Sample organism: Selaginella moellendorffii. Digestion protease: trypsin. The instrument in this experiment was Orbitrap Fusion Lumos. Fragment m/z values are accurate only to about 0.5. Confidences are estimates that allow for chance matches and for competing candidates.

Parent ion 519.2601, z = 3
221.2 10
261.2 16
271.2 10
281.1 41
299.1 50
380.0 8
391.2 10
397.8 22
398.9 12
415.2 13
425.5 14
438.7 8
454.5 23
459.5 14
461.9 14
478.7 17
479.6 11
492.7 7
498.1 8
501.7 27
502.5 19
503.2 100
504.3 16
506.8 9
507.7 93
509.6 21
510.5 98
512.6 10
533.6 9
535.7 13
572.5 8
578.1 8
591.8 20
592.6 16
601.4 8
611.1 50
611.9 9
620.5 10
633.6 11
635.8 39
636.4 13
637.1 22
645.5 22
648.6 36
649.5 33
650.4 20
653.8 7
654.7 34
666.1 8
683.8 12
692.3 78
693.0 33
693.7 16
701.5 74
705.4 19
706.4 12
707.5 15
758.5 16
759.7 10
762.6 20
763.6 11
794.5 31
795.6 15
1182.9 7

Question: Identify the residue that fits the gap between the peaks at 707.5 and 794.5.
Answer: Subtraction gives 87.0, which matches the residue mass of serine (S) (87.0).

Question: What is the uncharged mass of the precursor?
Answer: A neutral mass of 1554.758 Da follows from (m/z − 1.00728) × 3.

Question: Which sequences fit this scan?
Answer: TFAAEEISSM(+15.99)VLNK, very high, 99%

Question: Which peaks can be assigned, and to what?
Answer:
a2 221.2
y2 261.2
b4 391.2
y7++ 397.8
b8++ 425.5
y8++ 454.5
b10-H2O++ 533.6
b11++ 591.8
y5 620.5
b12++ 648.6
y12++ 654.7
b13++ 705.4
y6 707.5
b7 762.6
b7 iso1 763.6
y7 794.5
y7 iso1 795.6
b11 1182.9

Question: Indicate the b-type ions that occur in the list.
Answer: b4, b7, b8, b11, b12 and b13.

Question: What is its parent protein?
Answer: Uncharacterized protein (SELMODRAFT_187834, D8RBE2), residues 115 to 128.